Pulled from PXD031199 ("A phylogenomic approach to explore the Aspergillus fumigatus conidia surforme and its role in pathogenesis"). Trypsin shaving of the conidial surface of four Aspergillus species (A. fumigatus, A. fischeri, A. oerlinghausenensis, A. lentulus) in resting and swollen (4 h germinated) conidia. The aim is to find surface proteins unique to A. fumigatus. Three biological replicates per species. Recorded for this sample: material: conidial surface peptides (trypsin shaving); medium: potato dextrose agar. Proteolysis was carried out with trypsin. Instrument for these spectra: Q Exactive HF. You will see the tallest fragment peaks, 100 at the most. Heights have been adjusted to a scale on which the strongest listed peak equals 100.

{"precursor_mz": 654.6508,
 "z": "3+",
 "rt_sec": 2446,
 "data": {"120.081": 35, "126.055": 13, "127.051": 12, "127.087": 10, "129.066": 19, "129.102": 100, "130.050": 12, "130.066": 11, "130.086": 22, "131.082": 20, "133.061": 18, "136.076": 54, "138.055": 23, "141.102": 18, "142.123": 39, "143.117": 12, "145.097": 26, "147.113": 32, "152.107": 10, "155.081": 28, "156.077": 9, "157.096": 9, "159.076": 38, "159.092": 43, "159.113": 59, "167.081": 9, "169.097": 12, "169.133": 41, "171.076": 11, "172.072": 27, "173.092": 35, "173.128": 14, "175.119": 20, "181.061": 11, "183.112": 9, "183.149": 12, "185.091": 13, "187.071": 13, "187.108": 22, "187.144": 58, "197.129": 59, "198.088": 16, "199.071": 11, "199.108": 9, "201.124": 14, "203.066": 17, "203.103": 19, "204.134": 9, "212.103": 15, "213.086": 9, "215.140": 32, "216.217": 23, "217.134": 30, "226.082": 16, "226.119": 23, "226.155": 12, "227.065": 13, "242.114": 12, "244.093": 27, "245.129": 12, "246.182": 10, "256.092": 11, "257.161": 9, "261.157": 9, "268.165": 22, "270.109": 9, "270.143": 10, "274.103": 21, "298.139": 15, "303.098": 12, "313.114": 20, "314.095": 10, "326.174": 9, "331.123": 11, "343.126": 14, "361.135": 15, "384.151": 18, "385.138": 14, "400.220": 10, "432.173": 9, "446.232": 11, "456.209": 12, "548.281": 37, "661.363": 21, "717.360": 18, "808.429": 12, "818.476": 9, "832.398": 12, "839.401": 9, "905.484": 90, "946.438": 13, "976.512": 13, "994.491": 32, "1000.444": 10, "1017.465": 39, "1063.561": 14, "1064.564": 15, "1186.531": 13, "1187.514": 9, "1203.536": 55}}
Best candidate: ITASADSIWANDRDANNK
Match confidence: firm
Mods: none; Formula: C81H128N26O31; Monoisotopic mass: 1960.9239 Da; Error: +3.4 ppm; Bonds covered: 9 of 17; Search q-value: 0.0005; Order not shown by the fragments: I1-T2, A3-I8, R13-D14, A15-N16
Peak identities: 129.102 y1-H2O+, 197.129 b2-H2O+, 187.144 a2+, 1203.536 y10+, 159.092 imm(W), 1017.465 y9+, 215.140 b2+, 147.113 y1+, 268.165 b3-H2O+, 130.086 y1-NH3+, 274.103 int. SAD, 131.082 y2++, 717.360 y6+, 361.135 int. SADS, 1186.531 y10-NH3+, 946.438 y8+, 832.398 y7+, 256.092 int. SAD-H2O, 446.232 y4+, 1000.444 y9-NH3+, 261.157 y2+